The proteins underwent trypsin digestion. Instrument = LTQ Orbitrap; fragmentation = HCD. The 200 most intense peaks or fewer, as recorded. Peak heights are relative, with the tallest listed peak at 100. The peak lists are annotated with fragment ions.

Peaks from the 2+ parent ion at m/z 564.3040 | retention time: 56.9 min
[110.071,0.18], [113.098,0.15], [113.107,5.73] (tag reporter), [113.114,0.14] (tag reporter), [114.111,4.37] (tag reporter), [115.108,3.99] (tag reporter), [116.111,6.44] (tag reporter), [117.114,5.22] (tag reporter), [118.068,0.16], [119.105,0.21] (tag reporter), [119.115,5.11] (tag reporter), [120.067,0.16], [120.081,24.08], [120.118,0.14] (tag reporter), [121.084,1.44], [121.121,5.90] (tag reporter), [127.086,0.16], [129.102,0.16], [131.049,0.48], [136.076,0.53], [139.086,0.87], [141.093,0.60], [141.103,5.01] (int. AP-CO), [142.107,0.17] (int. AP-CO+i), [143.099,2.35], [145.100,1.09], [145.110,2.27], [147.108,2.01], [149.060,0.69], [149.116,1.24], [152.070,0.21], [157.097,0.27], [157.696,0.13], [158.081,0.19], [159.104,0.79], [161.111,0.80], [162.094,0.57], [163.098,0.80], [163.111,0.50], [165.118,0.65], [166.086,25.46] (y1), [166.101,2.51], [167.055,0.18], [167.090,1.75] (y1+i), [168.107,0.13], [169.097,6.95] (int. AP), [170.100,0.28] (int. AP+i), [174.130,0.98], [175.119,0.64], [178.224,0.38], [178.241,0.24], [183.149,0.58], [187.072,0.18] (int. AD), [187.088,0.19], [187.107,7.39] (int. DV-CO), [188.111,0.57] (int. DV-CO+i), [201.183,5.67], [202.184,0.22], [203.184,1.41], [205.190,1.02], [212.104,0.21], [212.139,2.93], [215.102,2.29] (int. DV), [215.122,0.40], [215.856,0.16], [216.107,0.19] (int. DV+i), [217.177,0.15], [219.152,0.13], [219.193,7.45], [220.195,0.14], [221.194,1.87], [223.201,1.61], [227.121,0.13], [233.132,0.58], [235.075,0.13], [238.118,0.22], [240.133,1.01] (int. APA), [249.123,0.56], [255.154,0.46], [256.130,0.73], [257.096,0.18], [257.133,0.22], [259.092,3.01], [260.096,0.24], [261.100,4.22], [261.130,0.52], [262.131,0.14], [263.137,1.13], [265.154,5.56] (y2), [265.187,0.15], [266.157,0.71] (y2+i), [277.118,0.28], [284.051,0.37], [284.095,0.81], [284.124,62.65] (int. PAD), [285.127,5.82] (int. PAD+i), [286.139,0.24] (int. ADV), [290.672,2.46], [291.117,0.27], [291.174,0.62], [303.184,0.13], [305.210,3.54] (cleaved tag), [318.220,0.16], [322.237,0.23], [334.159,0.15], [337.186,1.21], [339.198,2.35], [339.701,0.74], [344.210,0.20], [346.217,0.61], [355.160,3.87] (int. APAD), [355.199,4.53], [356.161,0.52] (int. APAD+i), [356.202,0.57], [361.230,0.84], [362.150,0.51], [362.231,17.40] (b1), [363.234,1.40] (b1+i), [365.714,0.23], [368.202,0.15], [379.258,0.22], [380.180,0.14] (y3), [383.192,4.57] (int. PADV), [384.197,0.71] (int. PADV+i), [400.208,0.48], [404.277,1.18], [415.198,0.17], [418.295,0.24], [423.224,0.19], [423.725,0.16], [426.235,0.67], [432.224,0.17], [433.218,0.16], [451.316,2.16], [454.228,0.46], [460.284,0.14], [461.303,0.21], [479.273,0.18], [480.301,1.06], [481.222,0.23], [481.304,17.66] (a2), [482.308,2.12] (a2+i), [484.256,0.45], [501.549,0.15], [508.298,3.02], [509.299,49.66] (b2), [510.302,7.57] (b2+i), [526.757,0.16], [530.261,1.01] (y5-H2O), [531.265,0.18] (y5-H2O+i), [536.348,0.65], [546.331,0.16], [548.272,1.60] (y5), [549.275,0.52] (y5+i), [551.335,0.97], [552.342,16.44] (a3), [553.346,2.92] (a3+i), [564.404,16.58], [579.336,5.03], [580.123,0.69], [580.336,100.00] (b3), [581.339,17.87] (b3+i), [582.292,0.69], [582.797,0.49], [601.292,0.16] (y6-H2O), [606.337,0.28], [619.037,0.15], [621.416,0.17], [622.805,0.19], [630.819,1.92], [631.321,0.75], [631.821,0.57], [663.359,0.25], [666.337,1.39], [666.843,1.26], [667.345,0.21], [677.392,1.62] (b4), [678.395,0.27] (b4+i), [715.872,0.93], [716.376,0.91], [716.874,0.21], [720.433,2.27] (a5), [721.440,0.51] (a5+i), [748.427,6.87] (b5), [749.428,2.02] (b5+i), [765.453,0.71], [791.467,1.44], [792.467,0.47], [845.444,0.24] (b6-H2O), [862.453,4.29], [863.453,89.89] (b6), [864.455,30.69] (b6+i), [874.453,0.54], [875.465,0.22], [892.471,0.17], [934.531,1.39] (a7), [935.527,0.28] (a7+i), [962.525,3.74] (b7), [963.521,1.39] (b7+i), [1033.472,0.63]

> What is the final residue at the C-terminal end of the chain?
F (phenylalanine).

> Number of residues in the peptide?
It contains 8 residues.

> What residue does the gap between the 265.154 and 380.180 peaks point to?
The difference is 115.026, which corresponds to aspartate (D), residue mass 115.027.

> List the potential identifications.
[iTRAQ8plex]-GFAPADVF (confidence 99%)

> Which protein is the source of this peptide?
Ig-like domain-containing protein (G5E5T5), residues 410 to 417 (shared; other genes: 3).